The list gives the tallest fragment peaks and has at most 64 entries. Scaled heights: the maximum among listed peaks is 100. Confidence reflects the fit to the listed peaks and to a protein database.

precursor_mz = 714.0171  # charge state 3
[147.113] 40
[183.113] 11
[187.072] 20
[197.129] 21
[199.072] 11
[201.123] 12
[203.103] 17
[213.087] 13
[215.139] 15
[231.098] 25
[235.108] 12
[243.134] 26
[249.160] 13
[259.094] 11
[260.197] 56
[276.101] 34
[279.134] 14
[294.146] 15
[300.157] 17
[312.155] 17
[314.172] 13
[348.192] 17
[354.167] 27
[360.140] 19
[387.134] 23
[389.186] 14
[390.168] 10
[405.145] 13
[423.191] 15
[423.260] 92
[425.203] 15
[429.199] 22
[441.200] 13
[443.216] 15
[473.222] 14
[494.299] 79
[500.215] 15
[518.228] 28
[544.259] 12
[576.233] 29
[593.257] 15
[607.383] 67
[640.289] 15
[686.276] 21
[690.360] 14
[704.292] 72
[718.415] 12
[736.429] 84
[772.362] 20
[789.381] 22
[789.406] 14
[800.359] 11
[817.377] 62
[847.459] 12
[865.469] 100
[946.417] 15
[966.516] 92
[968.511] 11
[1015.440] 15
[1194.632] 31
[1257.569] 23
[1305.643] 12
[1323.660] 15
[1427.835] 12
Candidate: ADLEM(ox)QIES(fo)LTEELAYLK
Est. probability: 80%
Not ruled out: something unlisted [20%]
Neutral mass: 2139.029 Da
Fragment matches:
[147.113] 40 (y1+)
[183.113] 11 (?)
[187.072] 20 (b2+)
[197.129] 21 (LT-H2O internal)
[199.072] 11 (?)
[201.123] 12 (?)
[203.103] 17 (TE-CO internal)
[213.087] 13 (TE-H2O internal)
[215.139] 15 (LT internal)
[231.098] 25 (TE internal)
[235.108] 12 (AY internal)
[243.134] 26 (LE internal)
[249.160] 13 (?)
[259.094] 11 (EE internal)
[260.197] 56 (y2+)
[276.101] 34 (M(ox)Q internal)
[279.134] 14 (?)
[294.146] 15 (?)
[300.157] 17 (b3+)
[312.155] 17 (?)
[314.172] 13 (ELA internal)
[348.192] 17 (LAY internal)
[354.167] 27 (?)
[360.140] 19 (TEE internal)
[387.134] 23 (EM(ox)Q-H2O internal)
[389.186] 14 (M(ox)QI internal)
[390.168] 10 (LEM(ox) internal)
[405.145] 13 (EM(ox)Q internal)
[423.191] 15 (?)
[423.260] 92 (y3+)
[425.203] 15 (?)
[429.199] 22 (b4+)
[441.200] 13 (?)
[443.216] 15 (EELA internal)
[473.222] 14 (LTEE internal)
[494.299] 79 (y4+)
[500.215] 15 (?)
[518.228] 28 (LEM(ox)Q internal)
[544.259] 12 (?)
[576.233] 29 (b5+)
[593.257] 15 (?)
[607.383] 67 (y5+)
[640.289] 15 (?)
[686.276] 21 (b6-H2O+)
[690.360] 14 (?)
[704.292] 72 (b6+)
[718.415] 12 (y6-H2O+)
[736.429] 84 (y6+)
[772.362] 20 (?)
[789.381] 22 (a7+)
[789.406] 14 (?)
[800.359] 11 (b7-NH3+)
[817.377] 62 (b7+)
[847.459] 12 (y7-H2O+)
[865.469] 100 (y7+)
[946.417] 15 (b8+)
[966.516] 92 (y8+)
[968.511] 11 (?)
[1015.440] 15 (?)
[1194.632] 31 (y10+)
[1257.569] 23 (b11-H2O+)
[1305.643] 12 (?)
[1323.660] 15 (y11+)
[1427.835] 12 (?)

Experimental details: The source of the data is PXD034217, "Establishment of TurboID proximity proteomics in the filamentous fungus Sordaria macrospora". Sample: Sordaria macrospora. Recorded for this sample: material: mycelium; medium: Sordaria Westergaard's medium with 50 nM biotin and 40 mg/L arginine; time: 4 days growth; treatment: biotin boost 10 µM, 30 min; extract: biotin affinity purification (Strep-Tactin). Digest: trypsin. The data come from Q Exactive HF. Charge deconvolution was applied to those fragments whose charge was readable.